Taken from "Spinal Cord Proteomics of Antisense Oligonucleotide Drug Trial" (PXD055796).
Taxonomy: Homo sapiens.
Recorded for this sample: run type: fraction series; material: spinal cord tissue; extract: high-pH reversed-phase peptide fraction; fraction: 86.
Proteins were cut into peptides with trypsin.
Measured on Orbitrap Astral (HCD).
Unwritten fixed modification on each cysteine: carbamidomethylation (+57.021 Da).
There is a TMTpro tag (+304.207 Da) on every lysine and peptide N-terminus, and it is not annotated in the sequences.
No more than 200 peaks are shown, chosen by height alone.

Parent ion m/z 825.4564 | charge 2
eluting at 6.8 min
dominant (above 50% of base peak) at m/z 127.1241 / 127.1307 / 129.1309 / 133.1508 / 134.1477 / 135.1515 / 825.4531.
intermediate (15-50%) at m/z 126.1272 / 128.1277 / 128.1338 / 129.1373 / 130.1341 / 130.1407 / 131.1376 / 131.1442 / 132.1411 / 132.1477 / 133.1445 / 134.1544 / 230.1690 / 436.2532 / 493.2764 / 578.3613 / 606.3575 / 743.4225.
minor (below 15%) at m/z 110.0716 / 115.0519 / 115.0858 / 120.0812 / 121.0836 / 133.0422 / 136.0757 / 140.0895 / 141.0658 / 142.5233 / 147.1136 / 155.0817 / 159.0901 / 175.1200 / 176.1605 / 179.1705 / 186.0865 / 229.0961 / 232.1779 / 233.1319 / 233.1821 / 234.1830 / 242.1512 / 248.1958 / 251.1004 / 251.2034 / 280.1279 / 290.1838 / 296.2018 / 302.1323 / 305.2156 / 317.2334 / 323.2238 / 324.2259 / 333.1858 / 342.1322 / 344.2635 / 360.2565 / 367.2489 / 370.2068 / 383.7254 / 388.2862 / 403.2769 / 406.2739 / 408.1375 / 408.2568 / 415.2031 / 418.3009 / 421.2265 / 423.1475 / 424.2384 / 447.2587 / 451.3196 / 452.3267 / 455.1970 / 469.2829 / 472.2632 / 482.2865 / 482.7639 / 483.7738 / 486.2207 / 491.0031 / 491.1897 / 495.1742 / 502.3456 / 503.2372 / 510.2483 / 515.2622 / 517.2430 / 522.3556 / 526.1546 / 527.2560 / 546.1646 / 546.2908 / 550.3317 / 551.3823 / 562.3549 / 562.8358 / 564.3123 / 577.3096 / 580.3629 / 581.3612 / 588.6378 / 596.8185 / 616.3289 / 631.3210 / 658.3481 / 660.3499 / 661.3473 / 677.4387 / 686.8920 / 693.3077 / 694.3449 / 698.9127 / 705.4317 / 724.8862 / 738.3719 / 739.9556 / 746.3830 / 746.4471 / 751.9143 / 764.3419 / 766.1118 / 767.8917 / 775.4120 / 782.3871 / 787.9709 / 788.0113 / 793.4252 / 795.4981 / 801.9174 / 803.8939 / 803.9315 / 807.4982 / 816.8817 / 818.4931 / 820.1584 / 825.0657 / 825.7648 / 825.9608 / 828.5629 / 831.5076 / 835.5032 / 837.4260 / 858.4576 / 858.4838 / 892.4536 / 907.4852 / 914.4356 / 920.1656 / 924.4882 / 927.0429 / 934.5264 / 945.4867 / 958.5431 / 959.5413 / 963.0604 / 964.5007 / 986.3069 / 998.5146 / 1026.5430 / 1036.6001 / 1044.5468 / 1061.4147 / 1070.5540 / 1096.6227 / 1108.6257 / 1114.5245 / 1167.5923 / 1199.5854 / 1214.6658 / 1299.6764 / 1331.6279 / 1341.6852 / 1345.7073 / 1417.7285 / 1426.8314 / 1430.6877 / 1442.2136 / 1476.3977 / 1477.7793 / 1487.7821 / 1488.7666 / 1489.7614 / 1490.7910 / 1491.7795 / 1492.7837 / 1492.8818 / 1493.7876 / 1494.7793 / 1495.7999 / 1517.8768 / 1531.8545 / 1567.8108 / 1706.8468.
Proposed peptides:
#1 MGIVSDYEK 99%
PTMs: only the fixed ones | Elemental formula: C61[13C]14H122N12[15N]4O22S | Precursor error: -0.5 ppm | Share of listed intensity explained: 80% | Backbone bonds with an ion: 8 of 8 | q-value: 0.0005 | Residues the ladder does not order: none
Peak identities:
451.32 → y1+
580.36 → y2+
743.42 → y3+
858.46 → y4+
945.49 → y5+
1044.55 → y6+
1214.67 → y8+
436.25 → b1+
493.28 → b2+
606.36 → b3+
705.43 → b4+
907.49 → b6+
1070.55 → b7+
1199.59 → b8+
562.35 → y2-H2O+
1026.54 → y6-H2O+
408.26 → a1+
578.36 → a3+
825.45 → precursor++
302.13 → int. VSD
408.14 → int. DYE
495.17 → int. SDYE
136.08 → imm. Y
305.22 → tag ion
126.13 → tag reporter
127.12 → tag reporter
127.13 → tag reporter
128.13 → tag reporter
128.13 → tag reporter
129.13 → tag reporter
129.14 → tag reporter
130.13 → tag reporter
130.14 → tag reporter
131.14 → tag reporter
131.14 → tag reporter
132.14 → tag reporter
132.15 → tag reporter
133.14 → tag reporter
133.15 → tag reporter
134.15 → tag reporter
134.15 → tag reporter
135.15 → tag reporter
452.33 → y1+ isotope
581.36 → y2+ isotope
825.96 → precursor++ isotope